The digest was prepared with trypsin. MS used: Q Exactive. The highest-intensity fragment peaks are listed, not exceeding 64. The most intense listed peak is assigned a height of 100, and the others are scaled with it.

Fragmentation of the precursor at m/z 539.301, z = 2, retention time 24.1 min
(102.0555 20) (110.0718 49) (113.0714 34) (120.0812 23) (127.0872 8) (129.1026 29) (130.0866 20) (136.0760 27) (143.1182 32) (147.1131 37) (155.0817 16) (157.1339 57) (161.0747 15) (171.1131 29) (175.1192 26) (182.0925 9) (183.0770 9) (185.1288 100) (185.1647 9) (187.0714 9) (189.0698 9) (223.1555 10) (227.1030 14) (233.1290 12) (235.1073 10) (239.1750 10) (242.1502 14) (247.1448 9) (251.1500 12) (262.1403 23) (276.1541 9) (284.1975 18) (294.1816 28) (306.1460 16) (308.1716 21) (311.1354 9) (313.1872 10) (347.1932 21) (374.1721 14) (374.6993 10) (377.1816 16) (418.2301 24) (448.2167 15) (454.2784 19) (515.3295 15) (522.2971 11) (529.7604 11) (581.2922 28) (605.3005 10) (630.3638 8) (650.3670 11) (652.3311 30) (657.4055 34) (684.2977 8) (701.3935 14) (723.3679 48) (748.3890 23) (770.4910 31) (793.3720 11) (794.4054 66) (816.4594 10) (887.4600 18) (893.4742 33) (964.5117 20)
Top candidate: IAVAAAYAAEK, 0.99
Modifications: none | Matched intensity: 48% | Bond coverage: 10 of 10 | Residues whose order the peaks leave open: none
Ion assignments: 102.0555 is Imm-E | 129.1026 is y1-H2O | 130.0866 is y1-NH3 | 136.0760 is Imm-Y | 147.1131 is y1 | 157.1339 is a2 | 185.1288 is b2 | 242.1502 is internal AVA | 276.1541 is y2 | 284.1975 is b3 | 306.1460 is internal AAY | 313.1872 is internal AVAA | 347.1932 is y3 | 377.1816 is internal AAAY | 418.2301 is y4 | 581.2922 is y5 | 652.3311 is y6 | 723.3679 is y7 | 794.4054 is y8 | 893.4742 is y9 | 964.5117 is y10